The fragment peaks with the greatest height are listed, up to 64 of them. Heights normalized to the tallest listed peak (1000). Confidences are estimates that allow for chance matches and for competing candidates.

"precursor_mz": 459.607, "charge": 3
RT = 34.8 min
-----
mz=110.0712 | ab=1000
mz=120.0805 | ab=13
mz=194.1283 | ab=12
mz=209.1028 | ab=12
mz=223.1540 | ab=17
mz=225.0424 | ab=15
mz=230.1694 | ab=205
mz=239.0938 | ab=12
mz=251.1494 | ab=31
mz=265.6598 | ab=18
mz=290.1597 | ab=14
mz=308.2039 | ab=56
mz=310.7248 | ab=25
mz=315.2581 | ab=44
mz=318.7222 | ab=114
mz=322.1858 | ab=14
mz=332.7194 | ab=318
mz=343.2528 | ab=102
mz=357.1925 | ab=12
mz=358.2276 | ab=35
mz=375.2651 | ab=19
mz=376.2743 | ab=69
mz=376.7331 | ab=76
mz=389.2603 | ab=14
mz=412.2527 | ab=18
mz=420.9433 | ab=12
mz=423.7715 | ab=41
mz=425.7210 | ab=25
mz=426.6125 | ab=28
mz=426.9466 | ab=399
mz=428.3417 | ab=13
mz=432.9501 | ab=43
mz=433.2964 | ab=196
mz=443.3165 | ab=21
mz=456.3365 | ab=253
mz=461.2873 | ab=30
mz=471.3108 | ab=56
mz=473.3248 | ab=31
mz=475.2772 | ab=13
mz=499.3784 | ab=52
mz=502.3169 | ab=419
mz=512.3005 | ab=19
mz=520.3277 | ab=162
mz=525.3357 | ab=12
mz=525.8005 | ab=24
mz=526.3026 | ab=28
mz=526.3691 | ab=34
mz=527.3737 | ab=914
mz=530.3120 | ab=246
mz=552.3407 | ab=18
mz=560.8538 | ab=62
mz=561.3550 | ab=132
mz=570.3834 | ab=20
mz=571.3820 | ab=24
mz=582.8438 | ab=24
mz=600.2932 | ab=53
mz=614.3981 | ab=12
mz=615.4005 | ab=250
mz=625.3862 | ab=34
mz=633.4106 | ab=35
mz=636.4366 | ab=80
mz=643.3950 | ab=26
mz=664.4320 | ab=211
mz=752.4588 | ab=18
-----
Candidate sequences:
1) (+229.16)-ILAHIS(+79.97)GK(+229.16) (very high)
PTMs: a TMT 6/10/11-plex tag on the N-terminus, phosphorylation on S6 and a TMT 6/10/11-plex tag on K8
Monoisotopic mass: 1375.7994 Da
Share of listed intensity explained: 78%
Bonds covered: 7 of 7
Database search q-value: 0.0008
Protein: Translation initiation factor IF-1 (infA, Q97EK1)
Location: 32-39
Organism: Clostridium acetobutylicum
Measured neutral mass: 1375.799 Da
Interpreted peaks:
-----
mz=110.0712 | ab=1000 | annotation=immonium H
mz=120.0805 | ab=13 | annotation=n/a
mz=194.1283 | ab=12 | annotation=n/a
mz=209.1028 | ab=12 | annotation=int AH
mz=223.1540 | ab=17 | annotation=int HI-CO
mz=225.0424 | ab=15 | annotation=n/a
mz=230.1694 | ab=205 | annotation=intact tag
mz=239.0938 | ab=12 | annotation=n/a
mz=251.1494 | ab=31 | annotation=int HI
mz=265.6598 | ab=18 | annotation=n/a
mz=290.1597 | ab=14 | annotation=n/a
mz=308.2039 | ab=56 | annotation=y4-H3PO4++
mz=310.7248 | ab=25 | annotation=n/a
mz=315.2581 | ab=44 | annotation=a1+
mz=318.7222 | ab=114 | annotation=n/a
mz=322.1858 | ab=14 | annotation=int LAH
mz=332.7194 | ab=318 | annotation=b4++
mz=343.2528 | ab=102 | annotation=b1+
mz=357.1925 | ab=12 | annotation=y4++
mz=358.2276 | ab=35 | annotation=n/a
mz=375.2651 | ab=19 | annotation=n/a
mz=376.2743 | ab=69 | annotation=y1+
mz=376.7331 | ab=76 | annotation=y5-H3PO4++
mz=389.2603 | ab=14 | annotation=b5++
mz=412.2527 | ab=18 | annotation=y6-H3PO4++
mz=420.9433 | ab=12 | annotation=n/a
mz=423.7715 | ab=41 | annotation=b6-H3PO4++
mz=425.7210 | ab=25 | annotation=y5++
mz=426.6125 | ab=28 | annotation=n/a
mz=426.9466 | ab=399 | annotation=precursor-H3PO4+++
mz=428.3417 | ab=13 | annotation=a2+
mz=432.9501 | ab=43 | annotation=n/a
mz=433.2964 | ab=196 | annotation=y2+
mz=443.3165 | ab=21 | annotation=n/a
mz=456.3365 | ab=253 | annotation=b2+
mz=461.2873 | ab=30 | annotation=n/a
mz=471.3108 | ab=56 | annotation=n/a
mz=473.3248 | ab=31 | annotation=n/a
mz=475.2772 | ab=13 | annotation=n/a
mz=499.3784 | ab=52 | annotation=a3+
mz=502.3169 | ab=419 | annotation=y3-H3PO4+
mz=512.3005 | ab=19 | annotation=n/a
mz=520.3277 | ab=162 | annotation=n/a
mz=525.3357 | ab=12 | annotation=n/a
mz=525.8005 | ab=24 | annotation=n/a
mz=526.3026 | ab=28 | annotation=n/a
mz=526.3691 | ab=34 | annotation=n/a
mz=527.3737 | ab=914 | annotation=b3+
mz=530.3120 | ab=246 | annotation=n/a
mz=552.3407 | ab=18 | annotation=n/a
mz=560.8538 | ab=62 | annotation=n/a
mz=561.3550 | ab=132 | annotation=n/a
mz=570.3834 | ab=20 | annotation=n/a
mz=571.3820 | ab=24 | annotation=n/a
mz=582.8438 | ab=24 | annotation=n/a
mz=600.2932 | ab=53 | annotation=y3+
mz=614.3981 | ab=12 | annotation=n/a
mz=615.4005 | ab=250 | annotation=y4-H3PO4+
mz=625.3862 | ab=34 | annotation=n/a
mz=633.4106 | ab=35 | annotation=n/a
mz=636.4366 | ab=80 | annotation=a4+
mz=643.3950 | ab=26 | annotation=n/a
mz=664.4320 | ab=211 | annotation=b4+
mz=752.4588 | ab=18 | annotation=y5-H3PO4+
-----

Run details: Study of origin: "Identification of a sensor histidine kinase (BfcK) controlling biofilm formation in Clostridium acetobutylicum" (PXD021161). The sample derives from Clostridium acetobutylicum. Sample details: medium: P2 fermentation medium. The digestion used trypsin. MS/MS on Q Exactive, fragmentation by HCD.